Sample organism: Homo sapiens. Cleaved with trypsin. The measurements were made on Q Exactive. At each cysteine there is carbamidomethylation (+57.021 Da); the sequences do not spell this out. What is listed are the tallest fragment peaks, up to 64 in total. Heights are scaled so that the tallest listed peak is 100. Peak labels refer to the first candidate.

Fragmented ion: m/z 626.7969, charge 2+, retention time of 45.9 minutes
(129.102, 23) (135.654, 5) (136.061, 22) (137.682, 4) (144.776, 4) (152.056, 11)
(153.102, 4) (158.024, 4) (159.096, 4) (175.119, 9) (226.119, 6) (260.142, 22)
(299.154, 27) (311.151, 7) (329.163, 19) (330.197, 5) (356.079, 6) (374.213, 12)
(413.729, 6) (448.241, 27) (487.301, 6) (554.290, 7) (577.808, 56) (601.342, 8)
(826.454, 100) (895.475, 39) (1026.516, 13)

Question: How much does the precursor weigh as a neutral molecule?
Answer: 1251.579 Da = 2 × (m/z − 1.00728).

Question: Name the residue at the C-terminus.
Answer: Arginine [R].

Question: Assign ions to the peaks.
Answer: 175.12 y1, 374.21 y4, 487.30 y5, 601.34 y6, 826.45 y8, 413.73 y8 2+, 260.14 b2, 895.48 y9-H3PO4, 448.24 y9-H3PO4 2+, 1026.52 y10-H3PO4, 329.16 b3-H3PO4, 577.81 precursor-H3PO4 2+, 226.12 int PQ

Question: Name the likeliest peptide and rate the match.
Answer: KMS[Phospho]PQNIGAAR
Chance of being right: 0.99

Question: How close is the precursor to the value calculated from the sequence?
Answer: The theoretical m/z is 626.7970, which gives an error of -0.2 ppm.

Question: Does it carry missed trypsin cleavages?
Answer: missed=1; after K1.

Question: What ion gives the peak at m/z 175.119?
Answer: What appears at m/z 175.119 is y1, namely the last residue (R), charge 1+.